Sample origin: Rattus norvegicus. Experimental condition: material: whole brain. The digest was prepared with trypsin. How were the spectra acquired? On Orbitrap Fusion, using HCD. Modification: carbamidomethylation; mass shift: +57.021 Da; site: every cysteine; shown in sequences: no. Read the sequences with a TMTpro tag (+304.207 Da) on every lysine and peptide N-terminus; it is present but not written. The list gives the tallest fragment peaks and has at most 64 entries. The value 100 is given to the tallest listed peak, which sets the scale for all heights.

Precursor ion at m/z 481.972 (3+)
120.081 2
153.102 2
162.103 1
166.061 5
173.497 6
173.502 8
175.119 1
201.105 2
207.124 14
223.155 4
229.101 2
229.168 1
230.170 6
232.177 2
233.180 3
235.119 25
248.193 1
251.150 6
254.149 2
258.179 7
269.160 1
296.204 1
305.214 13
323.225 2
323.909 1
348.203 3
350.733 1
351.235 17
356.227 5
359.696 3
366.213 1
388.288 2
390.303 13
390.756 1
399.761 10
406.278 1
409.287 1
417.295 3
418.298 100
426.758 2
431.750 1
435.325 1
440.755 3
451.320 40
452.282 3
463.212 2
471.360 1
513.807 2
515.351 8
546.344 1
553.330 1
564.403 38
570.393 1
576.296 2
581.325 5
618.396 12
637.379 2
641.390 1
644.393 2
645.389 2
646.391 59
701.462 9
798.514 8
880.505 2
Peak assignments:
  418.298 b1+
  646.391 b3+
  451.320 y1+
  564.403 y2+
  235.119 internal PH
  351.235 y3++
  207.124 internal PH-CO
  305.214 intact tag
  390.303 a1+
  618.396 a3+
  399.761 y4++
  701.462 y3+
  798.514 y4+
  515.351 b2+
  251.150 internal HL
  223.155 internal HL-CO
  440.755 b5++
  348.203 internal PHL
  463.212 internal PMPH
  513.807 y6++
  201.105 internal PM-CO
  880.505 b5+
  576.296 internal PMPHL
  229.101 internal PM
  431.750 b5-H2O++
Plausible peptides:
1. LPMPHLK (prob. 50%)
2. LPMPHIK (prob. 50%)
Precursor neutral mass: 1442.894 Da